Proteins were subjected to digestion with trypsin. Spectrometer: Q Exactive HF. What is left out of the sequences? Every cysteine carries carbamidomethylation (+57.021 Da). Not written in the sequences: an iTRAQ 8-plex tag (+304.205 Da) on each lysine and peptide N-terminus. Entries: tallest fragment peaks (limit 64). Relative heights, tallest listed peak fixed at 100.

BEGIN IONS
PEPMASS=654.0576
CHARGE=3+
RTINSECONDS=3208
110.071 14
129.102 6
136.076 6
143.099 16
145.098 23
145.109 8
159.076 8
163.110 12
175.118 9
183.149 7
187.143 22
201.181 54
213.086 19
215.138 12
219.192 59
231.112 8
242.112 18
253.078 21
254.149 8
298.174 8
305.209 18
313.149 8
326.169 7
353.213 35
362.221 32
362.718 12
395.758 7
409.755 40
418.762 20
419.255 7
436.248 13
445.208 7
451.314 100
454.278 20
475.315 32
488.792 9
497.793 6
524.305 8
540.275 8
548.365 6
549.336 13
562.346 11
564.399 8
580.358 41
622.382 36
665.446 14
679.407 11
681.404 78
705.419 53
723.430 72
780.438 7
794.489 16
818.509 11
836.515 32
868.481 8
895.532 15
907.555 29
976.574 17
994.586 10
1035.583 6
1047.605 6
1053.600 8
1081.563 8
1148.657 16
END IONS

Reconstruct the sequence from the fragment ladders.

Charge 3+ and m/z 654.0576 put the neutral mass of the precursor at 1959.151 Da.

Reading the y ions from the C-terminus, with water plus a proton (19.018) as the start:
y1 451.314: +432.296 = K(+304.21)
y2 580.358: +129.044 = E
y3 681.404: +101.046 = T
y4 794.489: +113.085 = L/I
y5 895.532: +101.043 = T
y7 1053.600: +158.068 = possibly A + S, or G + T
How far from the last y ion to MH+? 906.56 = an unassigned stretch

The b ions, taken from the N-terminus, build up from a proton (1.007):
b2 475.315: +474.308 = possibly A + V, or G + L/I, after taking off the terminal +304.21
b3 622.382: +147.067 = F
b4 723.430: +101.048 = T
b5 836.515: +113.085 = L/I
b6 907.555: +71.040 = A
b7 994.586: +87.031 = S

The complement of y 895.532 lies 71.05 from b 994.586: A

The steps fix <474.308>FTLASATLTEK, where a mass stands for residues that they leave open. Each L may be isoleucine.

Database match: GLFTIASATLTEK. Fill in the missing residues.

474.308 Da is [iTRAQ8plex]-GL, whose residues add up to 474.311.
Whole peptide: calculated 1959.150 Da, measured 1959.151.

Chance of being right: 99%
Labelled peaks: internal-AS (159.076); internal-TI-CO (187.143); internal-TI (215.138); intact tag (305.209); y1 (451.314); b2 (475.315); y2-H2O (562.346); y2 (580.358); b3 (622.382); y3 (681.404); b4-H2O (705.419); b4 (723.430); y4 (794.489); b5-H2O (818.509); b5 (836.515); y5 (895.532); b6 (907.555); b7-H2O (976.574); b7 (994.586); y7-H2O (1035.583); b8-H2O (1047.605); y7 (1053.600); b9-H2O (1148.657)